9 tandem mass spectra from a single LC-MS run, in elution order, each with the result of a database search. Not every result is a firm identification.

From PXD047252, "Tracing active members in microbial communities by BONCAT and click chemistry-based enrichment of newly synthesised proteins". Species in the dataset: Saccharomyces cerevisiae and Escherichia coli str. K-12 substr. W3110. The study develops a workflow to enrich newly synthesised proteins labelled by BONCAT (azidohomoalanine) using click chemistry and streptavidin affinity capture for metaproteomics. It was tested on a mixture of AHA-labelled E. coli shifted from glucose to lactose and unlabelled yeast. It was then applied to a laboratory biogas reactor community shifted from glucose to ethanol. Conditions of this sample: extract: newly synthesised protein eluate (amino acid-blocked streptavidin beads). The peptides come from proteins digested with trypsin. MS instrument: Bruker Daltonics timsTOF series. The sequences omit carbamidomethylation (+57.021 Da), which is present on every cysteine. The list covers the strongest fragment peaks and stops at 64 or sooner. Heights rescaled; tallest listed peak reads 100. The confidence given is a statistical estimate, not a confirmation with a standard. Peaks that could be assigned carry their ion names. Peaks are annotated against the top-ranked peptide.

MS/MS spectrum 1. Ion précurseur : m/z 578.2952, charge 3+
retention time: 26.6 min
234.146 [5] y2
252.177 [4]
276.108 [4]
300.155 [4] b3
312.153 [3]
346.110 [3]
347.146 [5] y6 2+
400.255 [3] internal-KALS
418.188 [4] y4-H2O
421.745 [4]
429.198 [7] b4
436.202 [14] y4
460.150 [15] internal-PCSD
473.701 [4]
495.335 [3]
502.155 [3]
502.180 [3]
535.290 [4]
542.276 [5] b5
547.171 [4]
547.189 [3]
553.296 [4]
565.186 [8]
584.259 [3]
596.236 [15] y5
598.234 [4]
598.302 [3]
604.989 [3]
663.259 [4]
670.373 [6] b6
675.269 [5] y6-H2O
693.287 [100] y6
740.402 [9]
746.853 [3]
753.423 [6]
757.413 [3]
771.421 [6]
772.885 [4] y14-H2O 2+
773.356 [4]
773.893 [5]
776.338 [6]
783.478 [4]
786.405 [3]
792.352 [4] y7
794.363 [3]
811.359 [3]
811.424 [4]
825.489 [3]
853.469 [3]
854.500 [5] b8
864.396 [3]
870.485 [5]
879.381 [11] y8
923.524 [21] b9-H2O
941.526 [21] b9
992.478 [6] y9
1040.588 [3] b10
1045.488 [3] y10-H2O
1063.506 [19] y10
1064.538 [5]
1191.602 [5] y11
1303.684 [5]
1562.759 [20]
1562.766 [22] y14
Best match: AVEELKALSVPCSDSK, high

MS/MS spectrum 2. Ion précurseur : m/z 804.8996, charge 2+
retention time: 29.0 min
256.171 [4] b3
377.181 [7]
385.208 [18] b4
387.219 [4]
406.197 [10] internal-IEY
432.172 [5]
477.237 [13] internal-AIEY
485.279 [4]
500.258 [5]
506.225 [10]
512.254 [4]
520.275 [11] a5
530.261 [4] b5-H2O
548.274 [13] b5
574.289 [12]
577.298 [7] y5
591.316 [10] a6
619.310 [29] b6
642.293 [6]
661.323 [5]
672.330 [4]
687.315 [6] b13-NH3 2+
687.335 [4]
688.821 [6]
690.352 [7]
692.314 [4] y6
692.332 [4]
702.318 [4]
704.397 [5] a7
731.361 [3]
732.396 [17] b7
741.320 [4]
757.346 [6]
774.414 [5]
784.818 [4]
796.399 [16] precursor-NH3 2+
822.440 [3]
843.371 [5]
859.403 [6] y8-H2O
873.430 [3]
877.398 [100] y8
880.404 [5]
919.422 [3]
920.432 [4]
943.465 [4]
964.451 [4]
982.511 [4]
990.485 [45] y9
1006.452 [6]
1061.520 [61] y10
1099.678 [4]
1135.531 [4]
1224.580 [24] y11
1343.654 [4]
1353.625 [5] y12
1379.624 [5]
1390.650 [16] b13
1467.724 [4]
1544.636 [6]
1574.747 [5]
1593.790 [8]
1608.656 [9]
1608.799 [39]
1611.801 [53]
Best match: AAIEYAIANDRDSVT, high

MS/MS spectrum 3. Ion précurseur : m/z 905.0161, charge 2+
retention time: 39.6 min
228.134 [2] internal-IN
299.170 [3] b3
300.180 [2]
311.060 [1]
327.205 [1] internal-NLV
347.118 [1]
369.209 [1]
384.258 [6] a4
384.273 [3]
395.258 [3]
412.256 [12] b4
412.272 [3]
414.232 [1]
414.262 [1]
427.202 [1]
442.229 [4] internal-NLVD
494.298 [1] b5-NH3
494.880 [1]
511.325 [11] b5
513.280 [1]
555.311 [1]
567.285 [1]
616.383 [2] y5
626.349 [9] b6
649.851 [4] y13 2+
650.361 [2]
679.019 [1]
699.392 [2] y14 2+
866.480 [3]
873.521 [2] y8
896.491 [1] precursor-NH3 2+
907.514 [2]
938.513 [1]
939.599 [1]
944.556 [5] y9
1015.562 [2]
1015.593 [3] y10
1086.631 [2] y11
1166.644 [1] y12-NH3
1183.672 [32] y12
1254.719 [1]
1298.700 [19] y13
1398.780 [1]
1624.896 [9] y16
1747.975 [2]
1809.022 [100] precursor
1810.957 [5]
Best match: AINLVDPAAAGTVIEKAR, high

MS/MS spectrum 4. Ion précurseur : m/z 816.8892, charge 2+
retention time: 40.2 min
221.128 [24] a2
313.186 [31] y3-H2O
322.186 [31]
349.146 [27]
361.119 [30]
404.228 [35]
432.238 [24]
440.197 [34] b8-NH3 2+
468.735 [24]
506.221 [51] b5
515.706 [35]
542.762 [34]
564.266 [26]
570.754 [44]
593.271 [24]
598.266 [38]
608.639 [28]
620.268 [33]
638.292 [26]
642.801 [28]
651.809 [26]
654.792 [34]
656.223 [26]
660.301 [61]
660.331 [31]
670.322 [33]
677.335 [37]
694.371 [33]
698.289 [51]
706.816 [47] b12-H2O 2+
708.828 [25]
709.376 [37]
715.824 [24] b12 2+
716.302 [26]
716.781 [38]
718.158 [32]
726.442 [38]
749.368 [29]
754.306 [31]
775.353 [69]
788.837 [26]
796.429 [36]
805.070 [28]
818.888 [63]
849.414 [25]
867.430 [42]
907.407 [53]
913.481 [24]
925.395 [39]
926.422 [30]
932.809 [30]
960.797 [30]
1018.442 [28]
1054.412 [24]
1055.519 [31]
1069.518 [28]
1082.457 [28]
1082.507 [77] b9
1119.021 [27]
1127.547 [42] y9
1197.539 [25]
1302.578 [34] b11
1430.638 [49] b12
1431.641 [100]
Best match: FTEGAFKDWGYQLA, low

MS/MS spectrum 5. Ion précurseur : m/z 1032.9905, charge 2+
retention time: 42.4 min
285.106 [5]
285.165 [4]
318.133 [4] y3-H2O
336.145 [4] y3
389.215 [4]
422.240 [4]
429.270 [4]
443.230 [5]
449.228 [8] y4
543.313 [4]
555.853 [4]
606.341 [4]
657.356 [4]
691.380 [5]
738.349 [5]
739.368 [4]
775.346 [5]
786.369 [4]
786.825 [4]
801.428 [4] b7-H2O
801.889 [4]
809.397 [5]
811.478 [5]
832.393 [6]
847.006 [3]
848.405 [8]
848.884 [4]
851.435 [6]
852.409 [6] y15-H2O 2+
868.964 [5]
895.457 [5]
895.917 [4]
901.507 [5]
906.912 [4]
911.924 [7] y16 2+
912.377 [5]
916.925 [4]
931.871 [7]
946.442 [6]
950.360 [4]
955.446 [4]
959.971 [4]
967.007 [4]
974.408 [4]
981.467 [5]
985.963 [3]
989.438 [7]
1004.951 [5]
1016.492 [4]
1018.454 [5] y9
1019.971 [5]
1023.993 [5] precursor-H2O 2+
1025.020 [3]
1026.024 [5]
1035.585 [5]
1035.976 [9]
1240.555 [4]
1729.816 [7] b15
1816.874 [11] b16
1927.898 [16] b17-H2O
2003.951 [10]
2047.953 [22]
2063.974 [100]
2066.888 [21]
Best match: IETLFTNDLDHGPYISET, low

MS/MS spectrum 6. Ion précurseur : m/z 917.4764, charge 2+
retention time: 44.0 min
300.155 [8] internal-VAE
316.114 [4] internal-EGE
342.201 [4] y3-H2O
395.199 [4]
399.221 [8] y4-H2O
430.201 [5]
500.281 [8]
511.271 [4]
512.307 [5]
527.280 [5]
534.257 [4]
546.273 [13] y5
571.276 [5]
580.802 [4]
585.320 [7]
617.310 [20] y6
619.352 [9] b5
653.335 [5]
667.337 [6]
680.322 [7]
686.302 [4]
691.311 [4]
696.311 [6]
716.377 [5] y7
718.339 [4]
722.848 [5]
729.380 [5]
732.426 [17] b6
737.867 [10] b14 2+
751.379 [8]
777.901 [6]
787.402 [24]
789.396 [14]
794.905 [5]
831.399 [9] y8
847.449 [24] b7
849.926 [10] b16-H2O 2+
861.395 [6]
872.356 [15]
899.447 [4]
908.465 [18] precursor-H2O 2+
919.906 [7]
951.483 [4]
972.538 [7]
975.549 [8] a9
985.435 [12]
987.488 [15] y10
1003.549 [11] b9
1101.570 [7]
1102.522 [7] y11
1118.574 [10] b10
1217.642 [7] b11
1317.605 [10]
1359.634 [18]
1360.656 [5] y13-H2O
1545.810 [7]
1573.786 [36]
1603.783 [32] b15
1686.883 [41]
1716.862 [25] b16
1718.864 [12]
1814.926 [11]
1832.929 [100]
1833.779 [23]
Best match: LVKDYLDGVDVAEGELV, high

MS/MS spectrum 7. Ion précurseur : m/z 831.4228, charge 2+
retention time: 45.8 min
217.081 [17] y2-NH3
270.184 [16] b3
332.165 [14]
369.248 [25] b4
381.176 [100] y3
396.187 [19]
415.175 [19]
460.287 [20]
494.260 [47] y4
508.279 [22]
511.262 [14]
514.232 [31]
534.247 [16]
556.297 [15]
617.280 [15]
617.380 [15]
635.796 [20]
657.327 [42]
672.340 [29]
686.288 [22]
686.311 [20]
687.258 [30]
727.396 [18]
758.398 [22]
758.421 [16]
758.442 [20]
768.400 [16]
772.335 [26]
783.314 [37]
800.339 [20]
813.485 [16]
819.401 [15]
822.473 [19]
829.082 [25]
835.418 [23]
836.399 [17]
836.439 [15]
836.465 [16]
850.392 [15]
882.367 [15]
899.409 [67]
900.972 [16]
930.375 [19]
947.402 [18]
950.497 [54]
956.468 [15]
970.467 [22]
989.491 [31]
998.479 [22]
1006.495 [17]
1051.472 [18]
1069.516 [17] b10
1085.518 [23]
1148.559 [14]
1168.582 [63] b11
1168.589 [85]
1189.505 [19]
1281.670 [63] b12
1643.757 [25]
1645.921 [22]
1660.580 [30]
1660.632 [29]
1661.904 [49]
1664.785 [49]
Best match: AVVVIDENDNVIFSQ, medium

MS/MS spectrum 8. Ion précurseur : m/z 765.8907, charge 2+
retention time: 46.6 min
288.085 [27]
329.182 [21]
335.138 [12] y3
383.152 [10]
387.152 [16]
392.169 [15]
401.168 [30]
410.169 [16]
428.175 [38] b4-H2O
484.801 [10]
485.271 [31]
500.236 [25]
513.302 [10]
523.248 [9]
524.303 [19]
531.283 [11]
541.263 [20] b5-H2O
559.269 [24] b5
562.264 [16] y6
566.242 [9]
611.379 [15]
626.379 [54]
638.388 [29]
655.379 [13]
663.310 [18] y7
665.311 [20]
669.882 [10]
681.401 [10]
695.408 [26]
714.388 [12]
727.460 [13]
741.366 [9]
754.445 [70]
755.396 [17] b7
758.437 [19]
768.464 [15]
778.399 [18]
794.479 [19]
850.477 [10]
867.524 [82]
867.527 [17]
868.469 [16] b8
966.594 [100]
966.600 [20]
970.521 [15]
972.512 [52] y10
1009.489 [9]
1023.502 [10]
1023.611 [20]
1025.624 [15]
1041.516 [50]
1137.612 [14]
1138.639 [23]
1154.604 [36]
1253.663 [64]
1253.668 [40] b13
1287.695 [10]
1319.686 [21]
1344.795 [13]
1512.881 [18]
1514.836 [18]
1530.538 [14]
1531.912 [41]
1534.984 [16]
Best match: EQSTIPVITGGIGVC, fairly high

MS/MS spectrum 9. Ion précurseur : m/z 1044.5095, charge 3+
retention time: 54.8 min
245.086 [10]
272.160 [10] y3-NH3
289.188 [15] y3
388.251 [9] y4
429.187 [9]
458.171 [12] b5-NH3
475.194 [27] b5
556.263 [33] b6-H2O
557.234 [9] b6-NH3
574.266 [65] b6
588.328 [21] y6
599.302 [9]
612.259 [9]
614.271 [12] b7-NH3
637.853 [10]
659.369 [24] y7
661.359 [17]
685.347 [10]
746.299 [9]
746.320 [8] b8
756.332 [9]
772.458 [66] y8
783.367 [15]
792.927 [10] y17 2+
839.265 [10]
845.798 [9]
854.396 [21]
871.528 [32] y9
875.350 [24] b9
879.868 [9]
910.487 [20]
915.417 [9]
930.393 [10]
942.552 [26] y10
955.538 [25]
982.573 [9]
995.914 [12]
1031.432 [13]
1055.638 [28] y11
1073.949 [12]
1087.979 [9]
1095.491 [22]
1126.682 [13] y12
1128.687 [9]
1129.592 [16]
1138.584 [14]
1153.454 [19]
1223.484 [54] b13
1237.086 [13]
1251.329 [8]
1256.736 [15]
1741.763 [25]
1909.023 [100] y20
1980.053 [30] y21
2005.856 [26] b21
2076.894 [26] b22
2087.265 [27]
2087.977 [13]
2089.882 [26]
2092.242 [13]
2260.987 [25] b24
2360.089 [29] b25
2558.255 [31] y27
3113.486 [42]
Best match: GMNTAVGDEGGYAPNLGSNAEALAVIAEAVKAA, high